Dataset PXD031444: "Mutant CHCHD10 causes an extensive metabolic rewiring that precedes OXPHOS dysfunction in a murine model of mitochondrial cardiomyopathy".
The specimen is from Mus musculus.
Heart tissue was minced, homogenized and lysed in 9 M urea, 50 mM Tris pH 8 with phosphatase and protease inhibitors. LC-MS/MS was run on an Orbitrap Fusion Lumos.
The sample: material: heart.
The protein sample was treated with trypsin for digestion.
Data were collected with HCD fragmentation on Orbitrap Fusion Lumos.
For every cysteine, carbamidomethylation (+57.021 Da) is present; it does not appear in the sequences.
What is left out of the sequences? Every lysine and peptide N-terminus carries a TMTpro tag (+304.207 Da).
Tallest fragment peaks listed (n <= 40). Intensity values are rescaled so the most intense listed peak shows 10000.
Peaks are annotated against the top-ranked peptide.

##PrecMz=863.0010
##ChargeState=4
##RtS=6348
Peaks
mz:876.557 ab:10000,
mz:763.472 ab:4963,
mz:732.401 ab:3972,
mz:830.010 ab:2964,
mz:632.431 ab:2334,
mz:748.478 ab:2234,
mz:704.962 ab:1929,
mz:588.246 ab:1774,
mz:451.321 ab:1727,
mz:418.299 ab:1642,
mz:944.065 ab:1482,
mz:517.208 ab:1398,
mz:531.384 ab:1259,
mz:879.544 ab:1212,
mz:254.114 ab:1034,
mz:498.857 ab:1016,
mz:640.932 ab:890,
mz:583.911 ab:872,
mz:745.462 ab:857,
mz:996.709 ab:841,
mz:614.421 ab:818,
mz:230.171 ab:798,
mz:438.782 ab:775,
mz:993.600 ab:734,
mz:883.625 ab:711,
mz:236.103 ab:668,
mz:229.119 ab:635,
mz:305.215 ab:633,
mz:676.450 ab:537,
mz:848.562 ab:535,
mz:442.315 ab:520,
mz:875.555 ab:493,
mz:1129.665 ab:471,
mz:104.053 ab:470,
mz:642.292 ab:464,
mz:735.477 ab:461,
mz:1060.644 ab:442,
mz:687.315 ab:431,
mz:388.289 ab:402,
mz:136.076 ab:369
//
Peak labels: 451.321: y1 +K, 883.625: y2 +K, 442.315: y2 2+, 996.709: y3 +L, 498.857: y3 2+, 583.911: y5 2+ +GI, 640.932: y6 2+ +N, 676.450: y7 2+ +A, 704.962: y8 2+ +G, 748.478: y9 2+ +S, 830.010: y10 2+ +Y, 879.544: y11 2+ +V, 944.065: y12 2+ +E, 993.600: y13 2+ +V, 418.299: b1 +I, 531.384: b2 +I, 632.431: b3 +T, 763.472: b4 +M, 876.557: b5 +L, 1060.644: b7 +PS, 614.421: b3-H2O, 745.462: b4-H2O, 1129.665: b8-H2O, 735.477: a4, 848.562: a5, 229.119: int VE, 517.208: int PSSMN, 588.246: int PSSMNA, 104.053: M immonium, 136.076: Y immonium, 305.215: whole tag
Peptide matches:
1. IITMLPSSMNAVEVYSGANGILKK (0.99)
Monoisotopic mass: 3447.9655 Da; Mass error: +2.7 ppm; Backbone bonds with an ion: 18 of 23; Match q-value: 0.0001; Protein's organism: Mus musculus; Neutral mass: 3447.975 Da; Order not fixed by the main ion series: P6-S7, S8-A11, G20-I21